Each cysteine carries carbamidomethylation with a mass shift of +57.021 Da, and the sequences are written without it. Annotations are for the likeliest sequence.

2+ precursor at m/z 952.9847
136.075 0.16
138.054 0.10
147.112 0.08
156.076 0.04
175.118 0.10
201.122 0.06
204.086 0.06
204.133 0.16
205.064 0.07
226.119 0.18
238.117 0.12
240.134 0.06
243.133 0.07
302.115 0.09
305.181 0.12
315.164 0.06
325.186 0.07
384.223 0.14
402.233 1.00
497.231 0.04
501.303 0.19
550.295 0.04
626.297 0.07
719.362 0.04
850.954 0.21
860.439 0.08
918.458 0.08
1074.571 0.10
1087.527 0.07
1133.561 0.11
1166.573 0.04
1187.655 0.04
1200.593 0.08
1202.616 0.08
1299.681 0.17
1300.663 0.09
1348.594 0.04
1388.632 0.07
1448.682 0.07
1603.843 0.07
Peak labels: 147.112 [y1], 204.133 [y2], 205.064 [b2], 238.117 [b3-CH4SO], 302.115 [b3], 305.181 [y3], 325.186 [int. PGGL], 384.223 [y4-H2O], 402.233 [y4], 501.303 [y5], 550.295 [int. PPGGLQ], 626.297 [b7], 850.954 [y16++], 1603.843 [y15]
Putative peptide: M[+15.9949]GPPGGLQEFNFIVPTGK
How sure: 0.90
PTMs: oxidation on M1
Elemental formula: C87H133N21O25S
Calculated monoisotopic mass: 1903.9502 Da
Precursor mass error: +2.4 ppm
Explained intensity: 54%
Cleavages seen: 8 of 17
Protein: Far upstream element-binding protein 1 (Fubp1, Q91WJ8)
Residues: 366-383
Protein's organism: Mus musculus
Peptide ends: one end was not made by the enzyme
Order not shown by the fragments: M1-G2, P4-L7, Q8-I13

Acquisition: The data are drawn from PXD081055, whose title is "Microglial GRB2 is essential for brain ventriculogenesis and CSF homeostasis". The sample was sourced from Mus musculus. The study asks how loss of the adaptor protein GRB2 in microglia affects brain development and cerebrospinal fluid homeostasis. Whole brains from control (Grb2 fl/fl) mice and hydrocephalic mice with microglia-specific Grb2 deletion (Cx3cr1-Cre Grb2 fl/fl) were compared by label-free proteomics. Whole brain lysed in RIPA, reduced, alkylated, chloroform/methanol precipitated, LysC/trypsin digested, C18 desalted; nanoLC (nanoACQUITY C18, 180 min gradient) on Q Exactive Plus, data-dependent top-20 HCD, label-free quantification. The sample: material: whole brain; genotype: microglia-specific Grb2 knockout (Cx3cr1-Cre Grb2 fl/fl); health: hydrocephalus. Cleavage enzyme: trypsin. The peptide ions were fragmented by HCD; the mass spectrometer was Q Exactive Plus.